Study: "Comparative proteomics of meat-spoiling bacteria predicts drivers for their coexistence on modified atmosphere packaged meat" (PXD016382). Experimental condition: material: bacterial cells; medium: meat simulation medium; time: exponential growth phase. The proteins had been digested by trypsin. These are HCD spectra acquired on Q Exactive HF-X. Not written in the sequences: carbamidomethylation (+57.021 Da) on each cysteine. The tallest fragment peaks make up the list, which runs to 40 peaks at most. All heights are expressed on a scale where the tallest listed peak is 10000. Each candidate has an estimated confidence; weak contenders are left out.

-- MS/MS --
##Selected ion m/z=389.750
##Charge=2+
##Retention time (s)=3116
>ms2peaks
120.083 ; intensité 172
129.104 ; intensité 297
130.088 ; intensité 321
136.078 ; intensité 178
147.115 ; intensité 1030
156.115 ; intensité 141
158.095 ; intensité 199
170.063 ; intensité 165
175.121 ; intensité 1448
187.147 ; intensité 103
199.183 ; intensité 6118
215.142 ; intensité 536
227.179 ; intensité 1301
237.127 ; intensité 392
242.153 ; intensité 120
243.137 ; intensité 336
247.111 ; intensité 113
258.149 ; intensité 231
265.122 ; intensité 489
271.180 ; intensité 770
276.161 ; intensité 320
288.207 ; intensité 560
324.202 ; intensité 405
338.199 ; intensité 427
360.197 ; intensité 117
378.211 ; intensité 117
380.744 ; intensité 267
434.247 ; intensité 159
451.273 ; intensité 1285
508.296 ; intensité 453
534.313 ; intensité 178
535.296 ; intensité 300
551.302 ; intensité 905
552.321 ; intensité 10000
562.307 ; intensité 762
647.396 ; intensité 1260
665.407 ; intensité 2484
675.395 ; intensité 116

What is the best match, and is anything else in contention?
1. LLHSIPV	90%

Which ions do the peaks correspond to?
199.183  a2
215.142  y2
227.179  b2
324.202  y6-H2O++
380.744  p-H2O++
451.273  b4
534.313  y5-H2O
552.321  y5
647.396  y6-H2O
665.407  y6

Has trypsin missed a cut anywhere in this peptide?
There are none.

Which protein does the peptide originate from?
Mannose-6-phosphate isomerase (manA, A0A1D2LZA3, Brochothrix thermosphacta), residues 151 to 157.